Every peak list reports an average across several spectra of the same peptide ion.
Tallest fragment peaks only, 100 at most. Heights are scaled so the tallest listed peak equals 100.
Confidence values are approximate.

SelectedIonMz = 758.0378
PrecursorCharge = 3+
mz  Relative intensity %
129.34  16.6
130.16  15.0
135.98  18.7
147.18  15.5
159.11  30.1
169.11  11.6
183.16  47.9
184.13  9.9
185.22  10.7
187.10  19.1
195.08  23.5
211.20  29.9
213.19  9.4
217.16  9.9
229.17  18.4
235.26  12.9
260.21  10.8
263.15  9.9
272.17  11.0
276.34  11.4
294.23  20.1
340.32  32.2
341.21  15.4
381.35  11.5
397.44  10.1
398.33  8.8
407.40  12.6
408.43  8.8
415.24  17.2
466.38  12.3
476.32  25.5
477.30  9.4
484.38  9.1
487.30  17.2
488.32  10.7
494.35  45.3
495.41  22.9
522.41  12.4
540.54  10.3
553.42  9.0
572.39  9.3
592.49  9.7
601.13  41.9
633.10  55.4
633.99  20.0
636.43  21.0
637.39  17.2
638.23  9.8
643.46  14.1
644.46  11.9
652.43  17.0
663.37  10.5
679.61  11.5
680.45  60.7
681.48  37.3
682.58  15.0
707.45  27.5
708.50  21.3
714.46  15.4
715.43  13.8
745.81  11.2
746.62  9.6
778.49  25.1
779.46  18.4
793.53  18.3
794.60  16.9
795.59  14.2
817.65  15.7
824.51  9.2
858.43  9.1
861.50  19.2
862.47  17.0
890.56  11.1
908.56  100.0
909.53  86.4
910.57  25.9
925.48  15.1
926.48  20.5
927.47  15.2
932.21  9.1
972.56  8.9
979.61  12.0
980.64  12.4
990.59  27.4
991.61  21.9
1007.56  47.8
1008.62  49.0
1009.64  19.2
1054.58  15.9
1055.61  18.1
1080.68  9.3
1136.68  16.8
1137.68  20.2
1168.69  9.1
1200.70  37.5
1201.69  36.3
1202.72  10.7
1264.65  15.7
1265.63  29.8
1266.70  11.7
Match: HGVSIWIDVPLEM[Oxidation]AAN[Deamidated]DM[Oxidation]LK
Certainty: almost certain
Elemental formula: C100H158N24O32S2
Monoisotopic mass: 2271.0915 Da
Bond coverage: 15 of 19
Order taken from the database: H1-G2, P10-E12
Explained peaks: 147.18 (y1); 260.21 (y2); 407.40 (y3); 522.41 (y4); 637.39 (y5); 779.46 (y7); 926.48 (y8); 1265.63 (y11); 633.10 (y11++); 195.08 (b2); 294.23 (b3); 381.35 (b4); 494.35 (b5); 680.45 (b6); 793.53 (b7); 397.44 (b7++); 908.56 (b8); 1007.56 (b9); 476.32 (b5-H2O); 466.38 (a5); 652.43 (a6); 979.61 (a9); 159.11 (Imm-W); 477.30 (b5-H2O iso1); 927.47 (y8 iso1); 1266.70 (y11 iso1)

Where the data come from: The biological material was derived from Zea mays. Ions fragmented via HCD. MS2 resolution: low (0.5 m/z tolerance).